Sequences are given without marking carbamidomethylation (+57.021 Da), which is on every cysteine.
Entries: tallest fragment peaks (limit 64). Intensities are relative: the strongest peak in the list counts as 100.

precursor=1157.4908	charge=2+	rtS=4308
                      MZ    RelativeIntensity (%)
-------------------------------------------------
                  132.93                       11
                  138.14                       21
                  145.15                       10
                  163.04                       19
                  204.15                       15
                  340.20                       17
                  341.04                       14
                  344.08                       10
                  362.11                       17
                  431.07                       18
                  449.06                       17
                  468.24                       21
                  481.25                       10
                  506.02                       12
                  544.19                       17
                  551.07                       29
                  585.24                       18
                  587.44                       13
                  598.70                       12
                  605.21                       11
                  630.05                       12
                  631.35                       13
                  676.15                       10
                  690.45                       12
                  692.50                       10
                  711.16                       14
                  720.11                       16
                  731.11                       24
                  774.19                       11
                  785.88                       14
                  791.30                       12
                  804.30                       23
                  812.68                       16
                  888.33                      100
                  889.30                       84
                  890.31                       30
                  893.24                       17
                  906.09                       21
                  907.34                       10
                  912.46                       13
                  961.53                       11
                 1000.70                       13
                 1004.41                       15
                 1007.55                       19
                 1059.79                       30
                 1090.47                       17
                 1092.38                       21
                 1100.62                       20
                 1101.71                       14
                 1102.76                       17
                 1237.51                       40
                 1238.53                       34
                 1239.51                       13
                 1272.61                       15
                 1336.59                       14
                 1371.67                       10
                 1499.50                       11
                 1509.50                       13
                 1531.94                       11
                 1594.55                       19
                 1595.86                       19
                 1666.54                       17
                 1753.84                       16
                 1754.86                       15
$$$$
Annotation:
344.08,b3-H2O
362.11,b3
431.07,b4-H2O
449.06,b4
468.24,y4
544.19,b5-H2O
631.35,y5
774.19,y6-NH3
791.30,y6
888.33,y7
1090.47,y9
1100.62,y20²⁺
1237.51,y10
1238.53,y10 13C
1336.59,y11
1594.55,y14
1666.54,b16-NH3
Best candidate: NSCSISASNGVFSDPCYGTYK
Certainty: 0.99
Lower-ranked matches: n/a
Mods: only the fixed ones
Molecular formula: C97H144N26O36S2
Share of listed intensity explained: 33%
Bonds covered: 11 of 20
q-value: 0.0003
Observed mass: 2312.967 Da

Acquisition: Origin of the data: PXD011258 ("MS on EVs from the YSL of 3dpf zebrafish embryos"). Sample organism: Danio rerio. Sample details: material: extracellular vesicles. The digesting enzyme was trypsin. The fragmentation method was HCD, and the measurements were made on LTQ Orbitrap. Low-resolution MS/MS; allow 0.5 m/z on fragment masses.